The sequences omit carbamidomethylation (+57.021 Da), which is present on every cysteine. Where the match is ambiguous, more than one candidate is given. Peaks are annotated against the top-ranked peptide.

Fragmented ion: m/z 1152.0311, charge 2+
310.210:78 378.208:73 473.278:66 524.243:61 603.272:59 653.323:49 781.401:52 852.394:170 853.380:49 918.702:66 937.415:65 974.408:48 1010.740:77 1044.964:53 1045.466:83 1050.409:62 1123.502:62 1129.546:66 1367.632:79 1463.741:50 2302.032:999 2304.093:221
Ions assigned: y7 (852.394), y18++ (1044.964), b3 +TLY (378.208), b8 (937.415), b9 +W (1123.502), b4-H2O (473.278), y18++ 13C (1045.466)
Proposed peptides:
1. TLYLDEDSWSAAVVDQYDGR [90%]
PTMs: none | Monoisotopic mass: 2302.0390 Da | Share of listed intensity explained: 22% | Bond coverage: 5 of 19 | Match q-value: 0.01 | Neutral mass: 2302.048 Da | Residues whose order the peaks leave open: T1-L2, L4-S8, S10-V13, V14-R20

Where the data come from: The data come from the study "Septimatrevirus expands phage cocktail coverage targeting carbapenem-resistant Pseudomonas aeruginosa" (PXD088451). Proteolytic enzyme: trypsin. The mass spectrometer used for acquisition was timsTOF HT.